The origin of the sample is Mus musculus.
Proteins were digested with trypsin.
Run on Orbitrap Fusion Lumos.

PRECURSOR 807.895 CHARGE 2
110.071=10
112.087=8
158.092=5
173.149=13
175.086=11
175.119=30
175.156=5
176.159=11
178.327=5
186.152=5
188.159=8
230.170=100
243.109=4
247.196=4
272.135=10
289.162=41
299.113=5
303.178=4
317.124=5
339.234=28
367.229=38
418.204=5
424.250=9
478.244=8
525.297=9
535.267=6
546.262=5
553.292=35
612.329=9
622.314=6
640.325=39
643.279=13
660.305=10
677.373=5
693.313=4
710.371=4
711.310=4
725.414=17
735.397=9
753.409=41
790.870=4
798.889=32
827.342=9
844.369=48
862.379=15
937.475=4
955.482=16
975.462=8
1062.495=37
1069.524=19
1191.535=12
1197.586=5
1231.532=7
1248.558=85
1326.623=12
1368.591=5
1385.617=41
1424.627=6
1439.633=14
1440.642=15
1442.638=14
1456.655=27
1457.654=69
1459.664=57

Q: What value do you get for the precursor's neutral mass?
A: 1613.775 Da, calculated as (m/z − 1.00728) × 2.

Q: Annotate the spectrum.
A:
175.12  y1
289.16  y2
418.20  y3
546.26  y4
660.31  y5
862.38  y6
975.46  y7
1062.50  y8
1191.54  y9
1248.56  y10
367.23  b1
424.25  b2
553.29  b3
640.33  b4
753.41  b5
955.48  b6
478.24  b6(2+)
1069.52  b7
535.27  b7(2+)
1197.59  b8
1326.62  b9
158.09  y1-NH3
272.14  y2-NH3
643.28  y5-NH3
844.37  y6-H2O
1231.53  y10-NH3
622.31  b4-H2O
735.40  b5-H2O
937.48  b6-H2O
339.23  a1
525.30  a3
612.33  a4
725.41  a5
798.89  precursor-H2O(2+)
243.11  NQ internal
317.12  W(+15.99)N internal
110.07  imm(H)
112.09  imm(R-NH3)
230.17  whole tag

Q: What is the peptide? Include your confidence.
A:
- (+229.16)-HGESLW(+15.99)NQENR, 90%

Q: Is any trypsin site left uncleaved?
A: No.